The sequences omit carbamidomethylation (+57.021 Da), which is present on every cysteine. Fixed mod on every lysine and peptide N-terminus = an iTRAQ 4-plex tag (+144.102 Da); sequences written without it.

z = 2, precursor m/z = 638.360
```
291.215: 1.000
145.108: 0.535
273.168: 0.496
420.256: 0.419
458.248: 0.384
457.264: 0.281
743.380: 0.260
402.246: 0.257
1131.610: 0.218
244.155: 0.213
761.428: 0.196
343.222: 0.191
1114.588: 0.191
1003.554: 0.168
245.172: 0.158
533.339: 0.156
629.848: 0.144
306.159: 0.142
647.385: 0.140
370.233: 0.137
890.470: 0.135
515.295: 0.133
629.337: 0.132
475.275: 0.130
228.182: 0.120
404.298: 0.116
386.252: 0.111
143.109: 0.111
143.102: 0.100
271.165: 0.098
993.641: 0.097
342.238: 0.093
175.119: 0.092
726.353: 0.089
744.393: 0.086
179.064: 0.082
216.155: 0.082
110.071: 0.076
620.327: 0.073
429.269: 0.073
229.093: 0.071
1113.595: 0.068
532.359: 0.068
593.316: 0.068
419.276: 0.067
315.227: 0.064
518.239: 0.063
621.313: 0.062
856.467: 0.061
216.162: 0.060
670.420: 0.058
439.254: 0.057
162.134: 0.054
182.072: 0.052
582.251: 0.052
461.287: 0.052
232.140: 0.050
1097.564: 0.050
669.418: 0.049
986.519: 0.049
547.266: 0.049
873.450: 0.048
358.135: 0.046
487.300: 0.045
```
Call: QLENNIEK - 0.99
Molecular formula: C49[13C]6H94N14[15N]2O18
Backbone bonds with an ion: 7 of 7
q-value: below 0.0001
Species: Mus musculus
Measured neutral mass: 1274.705 Da
Stretches of unproven order: none
Interpreted peaks: 291.215 = y1 +K, 420.256 = y2 +E, 533.339 = y3 +I, 647.385 = y4 +N, 761.428 = y5 +N, 890.470 = y6 +E, 1003.554 = y7 +L, 273.168 = b1 +Q, 386.252 = b2 +L, 515.295 = b3 +E, 629.337 = b4 +N, 743.380 = b5 +N, 856.467 = b6 +I, 402.246 = y2-H2O, 873.450 = y6-NH3, 986.519 = y7-NH3, 726.353 = b5-NH3, 245.172 = a1, 487.300 = a3, 629.848 = prec-NH3(2+), 229.093 = internal-NN, 358.135 = internal-ENN, 145.108 = tag ion

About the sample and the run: Source organism: Mus musculus. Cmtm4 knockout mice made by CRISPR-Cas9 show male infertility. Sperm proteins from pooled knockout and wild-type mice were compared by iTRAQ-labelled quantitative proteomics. Sample details: material: sperm; itraq mix: Cmtm4 knockout and wild type. Proteins were digested with trypsin. Mass spectrometer used: Q Exactive.